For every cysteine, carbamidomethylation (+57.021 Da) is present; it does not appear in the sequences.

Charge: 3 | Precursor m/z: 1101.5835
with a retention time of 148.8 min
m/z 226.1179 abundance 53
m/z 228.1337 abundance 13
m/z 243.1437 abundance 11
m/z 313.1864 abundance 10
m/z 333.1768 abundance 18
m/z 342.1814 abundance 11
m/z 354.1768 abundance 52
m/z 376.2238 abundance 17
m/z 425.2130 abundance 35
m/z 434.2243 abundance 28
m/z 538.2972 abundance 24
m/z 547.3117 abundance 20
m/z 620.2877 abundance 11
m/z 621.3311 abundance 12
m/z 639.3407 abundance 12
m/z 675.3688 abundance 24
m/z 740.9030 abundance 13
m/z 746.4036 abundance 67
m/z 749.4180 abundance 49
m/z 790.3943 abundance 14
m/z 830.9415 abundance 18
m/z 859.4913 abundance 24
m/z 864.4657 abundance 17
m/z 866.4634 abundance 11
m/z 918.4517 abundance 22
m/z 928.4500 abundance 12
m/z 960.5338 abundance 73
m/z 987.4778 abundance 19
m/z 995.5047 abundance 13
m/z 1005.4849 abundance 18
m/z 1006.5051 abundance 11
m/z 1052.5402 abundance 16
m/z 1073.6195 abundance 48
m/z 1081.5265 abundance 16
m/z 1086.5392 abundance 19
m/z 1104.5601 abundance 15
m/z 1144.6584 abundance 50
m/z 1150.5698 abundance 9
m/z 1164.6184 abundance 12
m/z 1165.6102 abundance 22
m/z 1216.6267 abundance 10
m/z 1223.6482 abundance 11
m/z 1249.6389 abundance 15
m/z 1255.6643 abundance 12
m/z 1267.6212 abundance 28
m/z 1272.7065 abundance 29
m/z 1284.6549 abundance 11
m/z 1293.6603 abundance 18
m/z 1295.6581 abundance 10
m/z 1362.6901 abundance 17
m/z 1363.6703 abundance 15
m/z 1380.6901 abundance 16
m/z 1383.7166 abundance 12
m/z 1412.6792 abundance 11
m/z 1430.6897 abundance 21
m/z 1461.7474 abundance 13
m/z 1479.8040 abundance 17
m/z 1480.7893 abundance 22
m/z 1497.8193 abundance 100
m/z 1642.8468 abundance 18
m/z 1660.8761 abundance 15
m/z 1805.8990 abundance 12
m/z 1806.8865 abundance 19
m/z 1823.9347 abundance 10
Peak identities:
333.18 y(3) +GEK
434.22 y(4) +T
547.31 y(5) +I
675.37 y(6) +Q
746.40 y(7) +A
859.49 y(8) +I
960.53 y(9) +T
1073.62 y(10) +I
1144.66 y(11) +A
1272.71 y(12) +Q
1497.82 y(14) +PQ
749.42 y(14)^2
1660.88 y(15) +Y
830.94 y(15)^2
1823.93 y(16) +Y
376.22 b(3) +LVY
864.47 b(7)
995.50 b(8) +M
1052.54 b(9) +G
1165.61 b(10) +L
1293.66 b(12) +GA
1380.69 b(13) +S
1642.85 b(15) +VY
1805.90 b(16) +Y
1479.80 y(14)-18
1480.79 y(14)-17
740.90 y(14)-17^2
1284.65 y(24)-18^2
1362.69 b(13)-18
1461.75 b(14)-18
226.12 internal-PQ
228.13 internal-GLG
313.19 internal-QAI
342.18 internal-PPF
354.18 internal-PQQ
425.21 internal-PQQA
538.30 internal-PQQAI
620.29 internal-PPFFM
Possible peptides:
1. LVYPPFFMGLGASVYYPQQAITIAQITGEK	confident, 99%
Modified residues: none
Monoisotopic mass: 3301.7097 Da
Mass error: +5.7 ppm
Share of listed intensity explained: 73%
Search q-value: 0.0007
From protein: MICOS complex subunit Mic26 (Apoo, Q9DCZ4)
Location: 136-165
Organism: Mus musculus
Observed mass: 3301.729 Da

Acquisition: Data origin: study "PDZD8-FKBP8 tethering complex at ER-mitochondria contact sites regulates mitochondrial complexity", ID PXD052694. Taxonomy: Mus musculus. The sample: strain: Neuro2a; material: cells; genotype: Pdzd8-V5-TurboID knock-in; treatment: biotin; dose: 50 µM; time: 30 min; medium: DMEM complete; extract: streptavidin-enriched biotinylated peptides. Proteolysis was carried out with trypsin. The instrument used was Q Exactive.